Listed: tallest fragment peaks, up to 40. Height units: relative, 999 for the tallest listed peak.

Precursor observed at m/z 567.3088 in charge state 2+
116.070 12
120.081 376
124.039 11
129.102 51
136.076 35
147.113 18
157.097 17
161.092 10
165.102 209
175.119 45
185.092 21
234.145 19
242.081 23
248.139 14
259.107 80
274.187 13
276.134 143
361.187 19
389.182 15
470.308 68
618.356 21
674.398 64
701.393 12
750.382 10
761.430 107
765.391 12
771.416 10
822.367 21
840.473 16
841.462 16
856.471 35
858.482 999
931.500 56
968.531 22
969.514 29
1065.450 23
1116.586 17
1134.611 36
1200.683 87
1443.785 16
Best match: FQPSGFPVVR
Probability correct: 99%
Elemental formula: C54H80N14O13 | Calculated mass: 1132.6029 Da | Mass error: +0.1 ppm | Matched intensity: 73% | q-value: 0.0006
Annotation: 175.119 is y1 +R, 274.187 is y2 +V, 470.308 is y4 +PV, 674.398 is y6 +GF, 761.430 is y7 +S, 858.482 is y8 +P, 276.134 is b2 +FQ, 840.473 is y8-H2O, 841.462 is y8-NH3, 968.531 is y9-H2O, 969.514 is y9-NH3, 259.107 is b2-NH3, 248.139 is a2, 157.097 is int(PS-CO), 185.092 is int(PS), 389.182 is int(PSGF), 120.081 is imm(F)

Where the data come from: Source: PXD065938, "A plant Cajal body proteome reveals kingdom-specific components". Origin (species): Nicotiana benthamiana. Proteins were cut into peptides with trypsin. Charge deconvolution was applied to those fragments whose charge was readable.